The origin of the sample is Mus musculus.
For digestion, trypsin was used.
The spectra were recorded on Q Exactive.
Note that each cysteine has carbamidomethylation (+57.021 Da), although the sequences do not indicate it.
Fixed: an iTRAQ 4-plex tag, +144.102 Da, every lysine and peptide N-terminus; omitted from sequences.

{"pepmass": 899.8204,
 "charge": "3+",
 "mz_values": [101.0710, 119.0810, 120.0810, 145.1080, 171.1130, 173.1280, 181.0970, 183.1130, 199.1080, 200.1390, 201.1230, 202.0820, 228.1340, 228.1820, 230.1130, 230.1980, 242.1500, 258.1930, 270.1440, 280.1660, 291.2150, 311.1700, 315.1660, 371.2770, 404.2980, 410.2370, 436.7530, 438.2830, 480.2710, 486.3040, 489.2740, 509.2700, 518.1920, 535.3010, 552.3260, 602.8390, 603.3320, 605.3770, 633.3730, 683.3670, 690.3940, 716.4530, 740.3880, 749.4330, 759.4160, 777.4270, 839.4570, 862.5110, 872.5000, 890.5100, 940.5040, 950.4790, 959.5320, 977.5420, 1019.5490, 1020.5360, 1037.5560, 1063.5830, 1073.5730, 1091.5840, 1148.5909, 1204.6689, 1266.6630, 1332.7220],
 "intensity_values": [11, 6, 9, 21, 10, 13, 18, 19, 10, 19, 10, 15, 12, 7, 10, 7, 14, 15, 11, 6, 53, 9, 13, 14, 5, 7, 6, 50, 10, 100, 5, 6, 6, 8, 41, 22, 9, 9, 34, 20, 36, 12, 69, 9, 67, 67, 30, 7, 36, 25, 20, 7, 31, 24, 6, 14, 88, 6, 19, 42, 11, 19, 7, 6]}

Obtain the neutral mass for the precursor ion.
2696.439 Da, obtained as 3 × (m/z − 1.00728).

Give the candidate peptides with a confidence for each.
- LLDFGSLSNLQVTQPTVGMNFK: very strong, 99%

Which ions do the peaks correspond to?
b3 (486.30), y8 (1037.56), y5 (740.39), b6 (777.43), b6-H2O (759.42), y1 (291.22), y2 (438.28), b9 (1091.58), y3 (552.33), b5 (690.39), b7-H2O (872.50), b4 (633.37), b8-H2O (959.53), y6 (839.46), b7 (890.51), b8 (977.54), cleaved tag (145.11), y4 (683.37), y7 (940.50), int SL-H2O (183.11), b10 (1204.67), b9-H2O (1073.57), int NL-CO (200.14), int PT-H2O (181.10), b1 (258.19), int SN (202.08), b2 (371.28), int LQ (242.15), y8-NH3 (1020.54), int LSN (315.17), int SL-CO (173.13), int NL (228.13), imm. Q (101.07), y9-NH3 (1148.59), int PT (199.11), int PT-CO (171.11), int SL (201.12), int TQ (230.11), a6 (749.43), a4 (605.38), imm. F (120.08), y3-NH3 (535.30), a1 (230.20), y10 (1266.66), a7 (862.51), y8-H2O (1019.55), a9 (1063.58), b11 (1332.72)

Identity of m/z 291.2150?
The peak at m/z 291.2150 belongs to y1, i.e. the last residue (K), charge 1+.